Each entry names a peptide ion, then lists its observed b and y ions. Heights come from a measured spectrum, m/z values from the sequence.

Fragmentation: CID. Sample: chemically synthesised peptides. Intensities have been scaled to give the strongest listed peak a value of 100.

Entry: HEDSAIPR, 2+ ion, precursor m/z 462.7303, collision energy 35
787.394: 57 (y7); 658.352: 100 (y6); 653.289: 13 (b6); 543.325: 34 (y5);
540.205: 3 (b5); 456.293: 5 (y4); 385.256: 5 (y3); 382.136: 11 (b3);
272.172: 12 (y2); 267.109: 37 (b2); 175.119: 2 (y1)

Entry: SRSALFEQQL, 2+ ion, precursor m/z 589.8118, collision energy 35
1047.522: 3 (b9); 935.483: 6 (y8); 919.463: 31 (b8); 848.451: 15 (y7);
791.405: 32 (b7); 777.414: 5 (y6); 664.330: 24 (y5); 662.362: 50 (b6);
546.296: 1 (y9²⁺); 524.265: 100 (b9²⁺); 517.262: 12 (y4); 515.294: 72 (b5);
460.235: 20 (b8²⁺); 402.210: 6 (b4); 396.206: 3 (b7²⁺); 388.219: 8 (y3);
331.685: 4 (b6²⁺); 331.172: 2 (b3); 260.160: 11 (y2); 258.150: 1 (b5²⁺);
244.140: 4 (b2)

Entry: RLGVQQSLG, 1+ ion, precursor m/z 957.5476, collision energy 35
882.516: 100 (b8); 801.446: 25 (y8); 769.432: 63 (b7); 682.399: 46 (b6);
631.341: 2 (y6); 554.341: 53 (b5); 532.273: 10 (y5); 426.282: 18 (b4);
404.214: 2 (y4); 327.214: 14 (b3); 276.155: 2 (y3); 270.192: 3 (b2)

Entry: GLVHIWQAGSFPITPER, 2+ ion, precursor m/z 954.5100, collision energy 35
1733.901: 3 (b16); 1638.839: 3 (y14); 1507.806: 17 (b14); 1501.780: 24 (y13);
1406.758: 15 (b13); 1388.696: 100 (y12); 1293.674: 1 (b12); 1202.616: 36 (y11);
1196.621: 37 (b11); 1074.558: 49 (y10); 1049.553: 15 (b10); 1003.521: 54 (y9);
962.521: 6 (b9); 946.499: 24 (y8); 925.999: 1 (y16²⁺); 905.499: 38 (b8);
869.457: 10 (y15²⁺); 859.467: 25 (y7); 834.462: 31 (b7); 819.923: 52 (y14²⁺);
802.933: 1 (b15²⁺); 712.399: 89 (y6); 706.404: 22 (b6); 694.852: 1 (y12²⁺);
615.346: 2 (y5); 520.324: 47 (b5); 502.262: 21 (y4); 407.240: 16 (b4);
401.214: 25 (y3)

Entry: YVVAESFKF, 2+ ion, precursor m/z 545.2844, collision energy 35
926.498: 1 (y8); 924.483: 36 (b8); 827.430: 100 (y7); 796.388: 15 (b7);
728.361: 23 (y6); 657.324: 10 (y5); 649.319: 4 (b6); 562.287: 8 (b5);
528.282: 13 (y4); 463.753: 12 (y8²⁺); 462.745: 25 (b8²⁺); 441.250: 3 (y3);
433.245: 6 (b4); 414.219: 7 (y7²⁺); 362.207: 10 (b3); 294.181: 4 (y2);
264.644: 4 (y4²⁺); 263.139: 44 (b2); 166.086: 12 (y1)

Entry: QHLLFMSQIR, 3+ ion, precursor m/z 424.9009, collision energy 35
781.403: 4 (y6); 770.402: 12 (b6); 639.361: 38 (b5); 634.334: 35 (y5);
572.818: 4 (y9²⁺); 549.792: 12 (b9²⁺); 504.289: 27 (y8²⁺); 503.294: 100 (y4);
493.250: 31 (b8²⁺); 492.293: 38 (b4); 416.262: 42 (y3); 391.205: 62 (y6²⁺);
385.705: 77 (b6²⁺); 379.209: 4 (b3); 320.184: 23 (b5²⁺); 317.671: 42 (y5²⁺);
288.203: 23 (y2); 252.150: 19 (y4²⁺); 246.650: 15 (b4²⁺); 175.119: 4 (y1)

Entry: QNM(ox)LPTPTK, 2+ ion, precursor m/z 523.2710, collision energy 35
917.476: 2 (y8); 899.429: 4 (b8); 803.433: 7 (y7); 701.329: 4 (b6);
656.398: 11 (y6); 543.314: 100 (y5); 503.228: 9 (b4); 459.242: 9 (y8²⁺);
446.261: 8 (y4); 402.220: 5 (y7²⁺); 390.144: 3 (b3); 345.213: 29 (y3);
243.109: 2 (b2)

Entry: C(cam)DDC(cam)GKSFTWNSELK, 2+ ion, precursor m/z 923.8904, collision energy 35
1700.668: 6 (b14); 1587.584: 13 (b13); 1571.716: 5 (y13); 1458.541: 4 (b12);
1456.689: 8 (y12); 1371.509: 7 (b11); 1296.658: 19 (y11); 1257.466: 14 (b10);
1239.637: 13 (y10); 1111.542: 86 (y9); 1071.387: 10 (b9); 1024.510: 29 (y8);
970.339: 13 (b8); 877.441: 40 (y7); 850.838: 6 (b14²⁺); 843.875: 6 (y14²⁺);
823.271: 10 (b7); 794.296: 6 (b13²⁺); 786.362: 87 (y13²⁺); 776.394: 32 (y6);
736.239: 17 (b6); 728.848: 100 (y12²⁺); 686.258: 4 (b11²⁺); 648.833: 31 (y11²⁺);
629.237: 1 (b10²⁺); 620.322: 4 (y10²⁺); 608.144: 11 (b5); 590.314: 21 (y5);
551.122: 8 (b4); 512.759: 1 (y8²⁺); 476.271: 11 (y4); 391.092: 12 (b3);
389.239: 2 (y3); 276.065: 2 (b2); 260.197: 2 (y2)

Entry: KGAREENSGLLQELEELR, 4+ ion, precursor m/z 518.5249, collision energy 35
916.473: 1 (y7); 892.445: 4 (b16²⁺); 827.923: 2 (b15²⁺); 788.415: 19 (y6);
763.402: 10 (b14²⁺); 706.860: 100 (b13²⁺); 659.372: 21 (y5); 648.332: 1 (y17³⁺);
643.851: 6 (y11²⁺); 642.339: 31 (b12²⁺); 632.994: 3 (b17³⁺); 595.299: 9 (b16³⁺);
578.309: 30 (b11²⁺); 552.285: 22 (b15³⁺); 546.288: 62 (y4); 521.767: 8 (b10²⁺);
509.270: 14 (b14³⁺); 471.576: 68 (b13³⁺); 465.225: 2 (b9²⁺); 458.740: 7 (y7²⁺);
428.562: 28 (b12³⁺); 417.246: 17 (y3); 394.711: 4 (y6²⁺); 385.875: 13 (b11³⁺);
330.190: 11 (y5²⁺); 288.203: 6 (y2); 273.648: 1 (y4²⁺); 175.119: 3 (y1)

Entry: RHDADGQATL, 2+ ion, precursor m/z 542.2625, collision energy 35
952.423: 1 (b9); 851.375: 28 (b8); 790.358: 2 (y8); 780.338: 14 (b7);
652.280: 2 (b6); 595.258: 9 (b5); 489.267: 7 (y5); 480.231: 8 (b4);
476.715: 100 (b9²⁺); 464.212: 45 (y9²⁺); 432.245: 1 (y4); 426.191: 40 (b8²⁺);
409.194: 5 (b3); 390.673: 10 (b7²⁺); 304.187: 4 (y3); 298.133: 1 (b5²⁺);
294.167: 3 (b2); 233.150: 13 (y2)

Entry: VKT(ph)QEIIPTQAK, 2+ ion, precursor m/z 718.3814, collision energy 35
1289.650: 3 (b11); 1218.613: 2 (b10); 1208.592: 7 (y10); 1027.578: 10 (y9);
989.507: 1 (b8); 899.520: 9 (y8); 892.454: 43 (b7); 779.370: 16 (b6);
770.477: 15 (y7); 666.286: 8 (b5); 657.393: 31 (y6); 645.329: 4 (b11²⁺);
609.810: 3 (b10²⁺); 545.781: 20 (b9²⁺); 544.309: 100 (y5); 537.243: 2 (b4);
450.263: 1 (y8²⁺); 447.256: 4 (y4); 446.731: 1 (b7²⁺); 409.185: 3 (b3);
390.189: 2 (b6²⁺); 346.208: 2 (y3); 329.200: 2 (y6²⁺); 228.171: 7 (b2);
218.150: 1 (y2)

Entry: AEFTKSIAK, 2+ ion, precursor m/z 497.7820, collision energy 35
848.451: 11 (b8); 794.477: 49 (y7); 777.414: 5 (b7); 664.330: 2 (b6);
647.409: 27 (y6); 577.298: 3 (b5); 546.361: 12 (y5); 462.263: 20 (y8²⁺);
449.203: 7 (b4); 424.729: 2 (b8²⁺); 418.266: 16 (y4); 397.742: 100 (y7²⁺);
389.211: 8 (b7²⁺); 348.155: 4 (b3); 331.234: 2 (y3); 273.684: 1 (y5²⁺);
218.150: 3 (y2); 201.087: 18 (b2); 147.113: 3 (y1)